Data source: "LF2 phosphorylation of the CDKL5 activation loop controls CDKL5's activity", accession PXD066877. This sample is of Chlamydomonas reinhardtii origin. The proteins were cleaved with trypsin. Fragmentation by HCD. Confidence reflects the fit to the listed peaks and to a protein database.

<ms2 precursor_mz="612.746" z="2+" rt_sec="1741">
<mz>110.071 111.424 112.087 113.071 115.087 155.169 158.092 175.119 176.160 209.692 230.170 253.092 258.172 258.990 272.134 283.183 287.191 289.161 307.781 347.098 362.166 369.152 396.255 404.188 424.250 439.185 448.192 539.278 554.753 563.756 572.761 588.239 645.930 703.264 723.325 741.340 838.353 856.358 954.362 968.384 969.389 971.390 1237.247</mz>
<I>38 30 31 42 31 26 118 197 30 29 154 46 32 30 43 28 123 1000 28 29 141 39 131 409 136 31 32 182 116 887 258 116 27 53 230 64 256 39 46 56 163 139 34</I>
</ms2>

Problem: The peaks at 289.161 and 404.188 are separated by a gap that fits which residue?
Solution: The residue matching the gap of 115.027 is aspartate (D), residue mass 115.027.

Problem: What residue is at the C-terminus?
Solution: Arginine, i.e. R.

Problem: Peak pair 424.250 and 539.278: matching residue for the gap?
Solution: Observed difference: 115.028. Matching residue: aspartate (D). Residue mass: 115.027.

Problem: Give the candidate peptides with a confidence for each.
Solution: [TMT6plex]-GHDS[Phospho]DDGGR
Conf.: 0.99
Other possibilities: none found

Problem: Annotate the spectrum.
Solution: [(175.119, "y1"), (289.161, "y3"), (404.188, "y4"), (287.191, "b1"), (424.250, "b2"), (539.278, "b3"), (158.092, "y1-17"), (272.134, "y3-17"), (588.239, "y6-98"), (703.264, "y7-98"), (723.325, "b5-98"), (362.166, "b5-98^2+"), (838.353, "b6-98"), (448.192, "b7-98^2+"), (396.255, "a2"), (563.756, "p-98^2+"), (253.092, "int(HD)"), (110.071, "imm H"), (112.087, "imm R-17"), (230.170, "tag ion")]

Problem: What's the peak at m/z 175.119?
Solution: Ion y1 is the peak at m/z 175.119: the last residue (R), charge 1+.